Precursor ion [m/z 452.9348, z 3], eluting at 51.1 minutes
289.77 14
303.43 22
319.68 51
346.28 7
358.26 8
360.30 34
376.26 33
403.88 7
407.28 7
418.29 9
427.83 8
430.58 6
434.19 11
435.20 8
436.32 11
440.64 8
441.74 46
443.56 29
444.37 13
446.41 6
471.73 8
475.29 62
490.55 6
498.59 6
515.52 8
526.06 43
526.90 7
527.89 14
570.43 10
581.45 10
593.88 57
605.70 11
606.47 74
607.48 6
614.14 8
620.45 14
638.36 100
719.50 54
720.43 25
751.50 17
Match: AVKPPIIYGDVK(cam) 0.40; AVKPPIIYGD(cam)VK 0.30
Positional isomers that this scan does not fully resolve.
What each peak is (top candidate): 638.36 y5, 606.47 b6, 475.29 y4, 593.88 y10++, 719.50 b7, 319.68 y5++, 441.74 b8++, 360.30 b7++, 376.26 y6++, 720.43 b7 isotope, 751.50 y6, 620.45 y5-H2O, 527.89 b10++, 418.29 y3, 607.48 b6 isotope

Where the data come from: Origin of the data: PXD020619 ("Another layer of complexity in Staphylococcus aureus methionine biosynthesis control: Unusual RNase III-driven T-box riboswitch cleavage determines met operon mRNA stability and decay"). In terms of species, the sample is from Staphylococcus aureus subsp. aureus str. Newman. The enzyme used for digestion was trypsin. Fragmentation mode: CID. Fragment tolerance: 0.5 m/z.